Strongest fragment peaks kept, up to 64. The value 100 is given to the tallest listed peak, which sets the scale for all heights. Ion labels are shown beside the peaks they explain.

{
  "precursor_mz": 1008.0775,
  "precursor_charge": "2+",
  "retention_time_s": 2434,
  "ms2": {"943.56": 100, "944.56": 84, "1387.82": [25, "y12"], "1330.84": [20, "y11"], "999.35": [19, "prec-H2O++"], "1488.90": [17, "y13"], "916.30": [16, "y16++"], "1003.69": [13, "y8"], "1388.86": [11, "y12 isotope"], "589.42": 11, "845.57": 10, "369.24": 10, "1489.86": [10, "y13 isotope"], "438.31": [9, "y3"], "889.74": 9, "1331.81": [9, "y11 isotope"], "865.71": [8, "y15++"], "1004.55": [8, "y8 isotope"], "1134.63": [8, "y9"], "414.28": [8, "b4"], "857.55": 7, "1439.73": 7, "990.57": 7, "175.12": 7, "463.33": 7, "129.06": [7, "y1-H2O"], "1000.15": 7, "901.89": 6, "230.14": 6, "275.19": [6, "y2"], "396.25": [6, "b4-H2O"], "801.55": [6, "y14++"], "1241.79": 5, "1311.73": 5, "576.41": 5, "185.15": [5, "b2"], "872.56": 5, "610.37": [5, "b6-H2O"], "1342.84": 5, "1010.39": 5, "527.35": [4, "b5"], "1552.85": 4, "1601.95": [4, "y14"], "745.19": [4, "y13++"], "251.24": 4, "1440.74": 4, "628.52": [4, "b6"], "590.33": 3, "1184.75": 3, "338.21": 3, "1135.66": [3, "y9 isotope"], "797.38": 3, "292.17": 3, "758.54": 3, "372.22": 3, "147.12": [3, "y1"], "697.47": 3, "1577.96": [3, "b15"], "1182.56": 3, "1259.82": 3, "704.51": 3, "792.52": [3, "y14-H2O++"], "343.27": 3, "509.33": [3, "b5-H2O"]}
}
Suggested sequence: LATQLTGPVMPVRNVYKK
Confidence: 99%
Mods: none | Monoisotopic mass: 2014.1398 Da | Precursor mass error: +0.3 ppm | Bond coverage: 11 of 17 | Protein: Large ribosomal subunit protein eL13 (RPL13, P26373) | Residues: 146-163 | Taxon: Homo sapiens | Measured neutral mass: 2014.140 Da

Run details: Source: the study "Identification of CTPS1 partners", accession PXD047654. The biological source of the sample is Homo sapiens. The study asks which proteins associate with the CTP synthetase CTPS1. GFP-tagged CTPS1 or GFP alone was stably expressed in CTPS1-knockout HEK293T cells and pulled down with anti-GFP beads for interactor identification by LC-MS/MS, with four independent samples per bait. Conditions of this sample: strain: HEK293T; material: cells; extract: GFP-Trap immunoprecipitate, on-bead tryptic digest. The proteins underwent trypsin digestion. Setup: Orbitrap Fusion, HCD. Fragments were measured at unit resolution, so match them within 0.5 m/z.